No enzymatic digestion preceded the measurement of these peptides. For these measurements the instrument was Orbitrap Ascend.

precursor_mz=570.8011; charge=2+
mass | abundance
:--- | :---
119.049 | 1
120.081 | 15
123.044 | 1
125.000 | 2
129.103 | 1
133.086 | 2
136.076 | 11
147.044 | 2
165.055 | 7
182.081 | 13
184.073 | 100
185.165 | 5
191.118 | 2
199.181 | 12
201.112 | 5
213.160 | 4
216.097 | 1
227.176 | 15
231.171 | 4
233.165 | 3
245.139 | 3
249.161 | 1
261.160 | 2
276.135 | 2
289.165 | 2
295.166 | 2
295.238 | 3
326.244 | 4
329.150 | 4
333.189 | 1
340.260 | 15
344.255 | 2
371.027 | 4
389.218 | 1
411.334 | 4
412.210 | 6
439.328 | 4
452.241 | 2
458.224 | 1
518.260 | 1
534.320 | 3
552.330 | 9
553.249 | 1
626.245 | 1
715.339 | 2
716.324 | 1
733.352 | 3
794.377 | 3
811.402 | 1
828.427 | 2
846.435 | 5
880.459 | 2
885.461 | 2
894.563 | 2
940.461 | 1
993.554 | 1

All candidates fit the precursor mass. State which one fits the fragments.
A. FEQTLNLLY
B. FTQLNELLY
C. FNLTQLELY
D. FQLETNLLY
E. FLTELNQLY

Choice D (FQLETNLLY).

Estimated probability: 99%
Fragment ions: imm(F) at 120.08, y1 at 182.08, imm(Y) at 136.08, b7 at 846.44, b6 at 733.35, b7-H2O at 828.43, b6-H2O at 715.34, y2 at 295.17, b2 at 276.14, b4 at 518.26, b6-NH3 at 716.32, b3 at 389.22